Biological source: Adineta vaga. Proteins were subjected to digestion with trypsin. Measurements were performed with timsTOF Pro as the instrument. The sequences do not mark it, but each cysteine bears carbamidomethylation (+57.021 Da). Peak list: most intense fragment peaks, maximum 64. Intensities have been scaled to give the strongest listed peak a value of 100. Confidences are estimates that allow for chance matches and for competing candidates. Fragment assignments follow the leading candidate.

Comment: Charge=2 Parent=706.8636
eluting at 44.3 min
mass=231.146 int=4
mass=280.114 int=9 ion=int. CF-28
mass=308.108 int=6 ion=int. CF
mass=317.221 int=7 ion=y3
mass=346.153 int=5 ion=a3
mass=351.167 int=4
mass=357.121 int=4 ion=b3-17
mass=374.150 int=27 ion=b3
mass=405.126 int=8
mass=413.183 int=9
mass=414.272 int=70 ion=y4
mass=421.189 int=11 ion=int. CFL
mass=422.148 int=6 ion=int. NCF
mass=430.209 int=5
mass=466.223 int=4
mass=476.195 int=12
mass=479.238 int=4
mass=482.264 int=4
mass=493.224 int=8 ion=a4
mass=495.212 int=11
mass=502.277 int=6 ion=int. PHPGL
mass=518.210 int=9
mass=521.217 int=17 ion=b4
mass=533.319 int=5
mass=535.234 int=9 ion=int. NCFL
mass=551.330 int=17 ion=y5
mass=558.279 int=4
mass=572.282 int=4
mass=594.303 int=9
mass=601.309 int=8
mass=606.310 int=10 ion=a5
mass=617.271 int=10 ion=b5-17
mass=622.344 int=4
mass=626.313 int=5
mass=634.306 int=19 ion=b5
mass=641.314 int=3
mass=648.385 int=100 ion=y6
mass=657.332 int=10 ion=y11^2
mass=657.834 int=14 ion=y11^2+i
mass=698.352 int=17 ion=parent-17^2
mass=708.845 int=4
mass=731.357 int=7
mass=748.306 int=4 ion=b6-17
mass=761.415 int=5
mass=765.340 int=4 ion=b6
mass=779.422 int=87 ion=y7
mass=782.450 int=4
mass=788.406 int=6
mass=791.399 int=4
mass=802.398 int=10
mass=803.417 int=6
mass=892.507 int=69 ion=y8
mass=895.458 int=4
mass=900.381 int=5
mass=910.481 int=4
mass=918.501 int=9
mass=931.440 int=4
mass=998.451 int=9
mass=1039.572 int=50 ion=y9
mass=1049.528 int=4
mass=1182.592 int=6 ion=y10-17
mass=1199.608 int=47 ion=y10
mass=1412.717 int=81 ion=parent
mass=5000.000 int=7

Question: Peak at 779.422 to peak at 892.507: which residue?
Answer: Subtraction gives 113.085, which matches the residue mass of leucine or isoleucine (L/I) (113.084).

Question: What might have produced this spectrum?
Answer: VNCFLMPHPGLK [99%]

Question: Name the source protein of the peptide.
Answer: GB1/RHD3-type G domain-containing protein (EDS130_LOCUS12655, A0A814DHJ0, Adineta ricciae), residues 239 to 250 (other genes whose proteins hold it: 11).

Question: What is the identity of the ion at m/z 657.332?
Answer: Assignment for m/z 657.332: y11^2, i.e. the last 11 residues (NCFLMPHPGLK), charge 2+.

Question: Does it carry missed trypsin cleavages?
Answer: No.